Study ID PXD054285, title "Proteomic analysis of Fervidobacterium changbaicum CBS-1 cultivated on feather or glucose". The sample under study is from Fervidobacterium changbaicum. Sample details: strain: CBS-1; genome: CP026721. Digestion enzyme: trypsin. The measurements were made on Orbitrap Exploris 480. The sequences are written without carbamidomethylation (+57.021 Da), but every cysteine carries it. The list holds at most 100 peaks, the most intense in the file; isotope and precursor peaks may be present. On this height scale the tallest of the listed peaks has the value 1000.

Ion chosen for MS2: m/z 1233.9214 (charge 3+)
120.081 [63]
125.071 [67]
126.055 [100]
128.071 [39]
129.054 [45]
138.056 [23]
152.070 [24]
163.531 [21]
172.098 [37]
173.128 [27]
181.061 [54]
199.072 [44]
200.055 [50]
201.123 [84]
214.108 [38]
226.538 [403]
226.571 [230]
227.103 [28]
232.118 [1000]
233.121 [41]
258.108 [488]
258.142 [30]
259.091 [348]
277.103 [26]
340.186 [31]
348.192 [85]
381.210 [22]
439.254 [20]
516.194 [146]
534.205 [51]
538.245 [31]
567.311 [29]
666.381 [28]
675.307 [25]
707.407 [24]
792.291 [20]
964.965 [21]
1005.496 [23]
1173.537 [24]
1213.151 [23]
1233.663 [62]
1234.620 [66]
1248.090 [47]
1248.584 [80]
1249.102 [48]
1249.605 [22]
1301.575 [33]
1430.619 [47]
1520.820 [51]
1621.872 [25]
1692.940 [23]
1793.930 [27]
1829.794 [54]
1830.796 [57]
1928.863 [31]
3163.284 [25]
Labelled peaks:
538.245  y4
675.307  y5
1301.575  y11
1430.619  y12
1829.794  y17
1928.863  y18
1248.090  y23^2
201.123  b2
348.192  b3
258.142  y2-18
173.128  a2
120.081  F immonium
1248.584  y23^2 M+1
1830.796  y17 M+1
Leading candidate: SIFLGGDTWEVPEIVQVGGDAVEGAYFSTHFDEK, probability 0.90
PTMs: none
Intensity explained: 15%
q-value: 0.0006
Organism: Fervidobacterium changbaicum
Stretches of unproven order: S1-I2, L4-V11, P12-Q16, G18-V22, G24-T29, F31-K34